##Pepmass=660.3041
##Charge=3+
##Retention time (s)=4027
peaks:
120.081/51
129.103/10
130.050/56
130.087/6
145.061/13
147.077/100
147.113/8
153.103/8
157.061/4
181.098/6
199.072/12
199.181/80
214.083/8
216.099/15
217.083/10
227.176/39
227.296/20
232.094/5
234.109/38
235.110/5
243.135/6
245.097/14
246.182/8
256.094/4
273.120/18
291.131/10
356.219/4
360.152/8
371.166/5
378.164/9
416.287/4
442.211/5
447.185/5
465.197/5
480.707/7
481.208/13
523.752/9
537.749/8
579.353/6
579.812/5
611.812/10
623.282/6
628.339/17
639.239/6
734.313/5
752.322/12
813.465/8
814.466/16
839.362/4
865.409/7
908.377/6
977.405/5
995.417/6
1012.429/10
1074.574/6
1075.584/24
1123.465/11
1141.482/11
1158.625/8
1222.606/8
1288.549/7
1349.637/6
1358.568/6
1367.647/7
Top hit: LLEGEDAHLSSSQFSSGSQ
Confidence: 99%
Modifications: none; Chemical formula: C82H127N23O34; Mass error: -0.6 ppm; Intensity explained: 59%; Protein match: Keratin, type I cytoskeletal 14 (KRT14, P02533); Residues: 418-436; Termini: one end was not made by the enzyme
Assignments:
* 147.077 = y1
* 199.181 = a2
* 130.050 = y1-NH3
* 120.081 = Imm-F
* 227.176 = b2
* 234.109 = y2
* 273.120 = y3-H2O
* 216.099 = y2-H2O
* 145.061 = SG internal
* 291.131 = y3
* 217.083 = y2-NH3
* 378.164 = y4
* 214.083 = SSG-H2O internal
* 360.152 = y4-H2O
* 1367.647 = b13
* 865.409 = b8
* 1349.637 = b13-H2O
* 243.135 = LE internal
* 465.197 = y5
* 232.094 = SSG internal
* 447.185 = y5-H2O
* 235.110 = FS internal
* 356.219 = b3

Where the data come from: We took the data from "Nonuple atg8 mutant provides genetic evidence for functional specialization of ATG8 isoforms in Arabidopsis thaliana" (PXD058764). The sample was taken from Arabidopsis thaliana. Experimental condition: strain: Col-0; material: seedlings, 7-day-old; extract: streptavidin pull-down of biotinylated proteins, on-bead trypsin digest. Protease for the digest: trypsin. The fragmentation method was HCD, and the measurements were made on Orbitrap Exploris 480.